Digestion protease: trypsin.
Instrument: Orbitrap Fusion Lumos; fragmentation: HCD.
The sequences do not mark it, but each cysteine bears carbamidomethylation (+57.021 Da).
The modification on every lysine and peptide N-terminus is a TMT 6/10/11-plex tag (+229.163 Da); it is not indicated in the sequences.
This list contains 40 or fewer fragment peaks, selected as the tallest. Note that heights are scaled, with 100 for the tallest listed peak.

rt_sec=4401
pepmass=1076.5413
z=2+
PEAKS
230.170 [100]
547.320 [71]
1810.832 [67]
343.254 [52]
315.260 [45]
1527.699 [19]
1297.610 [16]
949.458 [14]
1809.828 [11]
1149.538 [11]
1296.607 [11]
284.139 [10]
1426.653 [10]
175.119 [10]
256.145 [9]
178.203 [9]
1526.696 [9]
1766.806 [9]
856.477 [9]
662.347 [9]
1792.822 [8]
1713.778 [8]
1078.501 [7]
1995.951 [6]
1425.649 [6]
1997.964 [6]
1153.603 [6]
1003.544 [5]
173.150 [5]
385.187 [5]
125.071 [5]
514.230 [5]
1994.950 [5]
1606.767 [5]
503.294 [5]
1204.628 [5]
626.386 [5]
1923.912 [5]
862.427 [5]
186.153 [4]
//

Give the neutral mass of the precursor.
With 1.00728 as the proton mass, (m/z − 1.00728) × 2 = 2151.068 Da.

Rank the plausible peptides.
* LPWTEFAESAEDGLTTR (0.99)

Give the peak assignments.
175.119 is y1, 230.170 is intact tag, 256.145 is internal PW-CO, 284.139 is internal PW, 315.260 is a1, 343.254 is b1, 385.187 is internal PWT, 514.230 is internal PWTE, 547.320 is y5, 626.386 is b3, 662.347 is y6, 856.477 is b5, 862.427 is y8, 949.458 is y9, 1003.544 is b6, 1078.501 is y10, 1149.538 is y11, 1296.607 is y12, 1297.610 is y12 iso1, 1425.649 is y13, 1426.653 is y13 iso1, 1526.696 is y14, 1809.828 is y16